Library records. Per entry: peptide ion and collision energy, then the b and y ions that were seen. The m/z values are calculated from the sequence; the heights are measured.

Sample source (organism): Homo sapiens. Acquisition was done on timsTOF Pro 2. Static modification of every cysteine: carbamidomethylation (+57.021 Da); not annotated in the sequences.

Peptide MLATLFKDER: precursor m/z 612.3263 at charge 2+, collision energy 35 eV
```text
• 245.132=47 [b2]
• 304.162=100 [y2]
• 419.188=25 [y3]
• 530.301=68 [b5]
• 547.283=60 [y4]
• 694.352=51 [y5]
• 807.436=55 [y6]
• 908.484=50 [y7]
• 920.491=9 [b8]
• 979.521=65 [y8]
• 1092.605=20 [y9]
```

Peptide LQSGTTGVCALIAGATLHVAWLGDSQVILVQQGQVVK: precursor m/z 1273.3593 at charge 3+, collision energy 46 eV
```text
• 242.150=32 [b2]
• 487.251=53 [b5]
• 744.389=100 [b8]
• 885.515=68 [y8]
• 998.599=29 [y9]
• 1273.708=56 [y24++]
• 1338.810=14 [y12]
• 1580.845=33 [b31++]
• 1644.874=17 [b32++]
```

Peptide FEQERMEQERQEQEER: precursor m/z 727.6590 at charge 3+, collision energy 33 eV
```text
• 304.162=100 [y2]
• 487.736=54 [y7++]
• 561.263=44 [y4]
• 616.287=64 [y9++]
• 680.808=17 [y10++]
• 682.307=46 [b10++]
• 746.328=83 [y11++]
• 746.336=25 [b11++]
• 810.857=32 [b12++]
• 874.886=52 [b13++]
• 1003.929=55 [b15++]
• 1207.505=24 [b9]
```

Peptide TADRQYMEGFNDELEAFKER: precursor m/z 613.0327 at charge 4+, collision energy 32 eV
```text
• 288.119=37 [b3]
• 304.162=23 [y2]
• 432.257=29 [y3]
• 446.748=100 [y7++]
• 511.269=49 [y8++]
• 568.783=57 [y9++]
• 572.279=8 [b5]
• 579.325=42 [y4]
• 625.804=63 [y10++]
• 650.362=33 [y5]
• 727.849=48 [y12++]
• 735.342=16 [b6]
• 779.405=20 [y6]
• 866.383=9 [b7]
• 892.489=32 [y7]
• 995.425=22 [b8]
• 1021.531=8 [y8]
• 1052.447=8 [b9]
• 1136.558=46 [y9]
• 1199.515=18 [b10]
• 1250.601=33 [y10]
```